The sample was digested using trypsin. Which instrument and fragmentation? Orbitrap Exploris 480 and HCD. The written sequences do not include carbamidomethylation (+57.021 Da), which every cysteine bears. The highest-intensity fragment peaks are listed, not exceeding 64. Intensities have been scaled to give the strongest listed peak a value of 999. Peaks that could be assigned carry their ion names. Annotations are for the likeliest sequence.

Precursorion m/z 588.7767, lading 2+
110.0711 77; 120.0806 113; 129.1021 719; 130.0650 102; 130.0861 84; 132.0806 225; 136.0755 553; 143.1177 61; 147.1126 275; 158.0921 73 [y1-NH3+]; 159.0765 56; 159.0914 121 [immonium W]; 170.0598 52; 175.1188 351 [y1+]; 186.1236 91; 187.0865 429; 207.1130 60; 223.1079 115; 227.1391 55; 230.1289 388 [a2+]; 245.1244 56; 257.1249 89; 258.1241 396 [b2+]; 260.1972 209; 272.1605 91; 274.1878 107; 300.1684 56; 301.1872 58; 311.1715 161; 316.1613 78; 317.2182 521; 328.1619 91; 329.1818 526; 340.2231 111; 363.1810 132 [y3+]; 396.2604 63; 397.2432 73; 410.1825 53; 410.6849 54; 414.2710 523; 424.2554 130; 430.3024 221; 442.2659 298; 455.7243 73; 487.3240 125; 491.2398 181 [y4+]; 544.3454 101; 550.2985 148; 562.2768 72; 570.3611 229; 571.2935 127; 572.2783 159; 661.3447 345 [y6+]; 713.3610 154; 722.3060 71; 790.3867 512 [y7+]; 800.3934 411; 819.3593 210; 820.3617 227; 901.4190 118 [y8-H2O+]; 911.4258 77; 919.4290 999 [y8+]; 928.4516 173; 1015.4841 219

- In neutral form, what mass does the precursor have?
  1175.539 Da. Working: subtract the proton mass 1.00728 from the m/z, then multiply by 2.

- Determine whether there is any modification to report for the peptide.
  Nope.

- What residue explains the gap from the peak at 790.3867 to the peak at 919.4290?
  Gap: 129.0423 | Match: glutamate (E) | Residue mass: 129.0426

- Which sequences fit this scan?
  AWEEAVQGMR
How sure: 0.98
Other possibilities: none

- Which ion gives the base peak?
  m/z: 919.4290 | Ion: y8+ | Description: the last 8 residues (EEAVQGMR), charge 1+

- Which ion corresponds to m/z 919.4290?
  The m/z 919.4290 peak is y8+, meaning the last 8 residues (EEAVQGMR), charge 1+.